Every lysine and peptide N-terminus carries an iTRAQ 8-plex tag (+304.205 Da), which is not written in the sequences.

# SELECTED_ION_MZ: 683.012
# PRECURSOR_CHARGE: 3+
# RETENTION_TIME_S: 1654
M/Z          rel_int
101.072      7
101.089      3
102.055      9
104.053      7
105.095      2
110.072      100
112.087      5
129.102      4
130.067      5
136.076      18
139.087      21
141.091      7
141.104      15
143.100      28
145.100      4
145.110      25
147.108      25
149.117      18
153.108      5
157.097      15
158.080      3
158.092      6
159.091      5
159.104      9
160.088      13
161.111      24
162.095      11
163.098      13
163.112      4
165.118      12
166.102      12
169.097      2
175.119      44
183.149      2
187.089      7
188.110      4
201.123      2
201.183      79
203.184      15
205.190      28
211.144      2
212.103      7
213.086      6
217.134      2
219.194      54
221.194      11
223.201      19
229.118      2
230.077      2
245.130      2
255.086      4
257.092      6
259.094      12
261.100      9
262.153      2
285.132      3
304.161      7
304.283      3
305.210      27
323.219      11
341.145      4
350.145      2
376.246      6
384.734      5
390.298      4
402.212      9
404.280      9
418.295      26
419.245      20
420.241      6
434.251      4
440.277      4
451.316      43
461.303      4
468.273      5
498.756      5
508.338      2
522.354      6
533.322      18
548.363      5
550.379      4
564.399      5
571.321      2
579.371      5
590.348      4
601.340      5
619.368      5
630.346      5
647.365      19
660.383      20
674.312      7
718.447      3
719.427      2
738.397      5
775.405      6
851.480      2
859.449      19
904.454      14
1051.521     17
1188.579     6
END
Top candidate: IDNPDHFEDLQPFR, probability 99%
Mods: only the fixed ones
Elemental formula: C85[13C]7H135N24[15N]O28
Share of listed intensity explained: 34%
Cleavages seen: 10 of 13
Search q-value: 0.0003
Protein: Calmegin (A0A3Q1FZ84)
Protein positions: 439-452
Organism: Acanthochromis polyacanthus
Neutral mass: 2046.014 Da
Stretches of unproven order: P4-D5, L10-Q11, P12-F13
Assignments:
imm Q: 101.072
imm E: 102.055
imm H: 110.072
imm R-NH3: 112.087
y1-NH3: 158.092
y1: 175.119
whole tag: 305.210
internal PDH: 350.145
a1: 390.298
y3-NH3: 402.212
b1: 418.295
y3: 419.245
b6 2+: 498.756
b2: 533.322
a3: 619.368
b3-NH3: 630.346
b3: 647.365
y5: 660.383
y6: 775.405
b5: 859.449
y7: 904.454
y8: 1051.521
y9: 1188.579

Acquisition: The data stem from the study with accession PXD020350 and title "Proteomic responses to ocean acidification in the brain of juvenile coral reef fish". Organism(s): Acanthochromis polyacanthus. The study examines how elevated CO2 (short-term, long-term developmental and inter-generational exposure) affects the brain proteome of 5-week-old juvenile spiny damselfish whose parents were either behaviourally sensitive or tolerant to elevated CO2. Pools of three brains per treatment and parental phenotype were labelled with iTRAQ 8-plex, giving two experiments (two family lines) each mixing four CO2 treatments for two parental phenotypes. Conditions of this sample: material: whole brain; time: juvenile, 5 weeks old; extract: protein, tryptic peptides, SCX fractionated; mixed channels: control and elevated CO2 (short-term, long-term, inter-generational) for sensitive and tolerant parental phenotypes. Proteins were cut into peptides with trypsin. Data were collected on Q Exactive HF.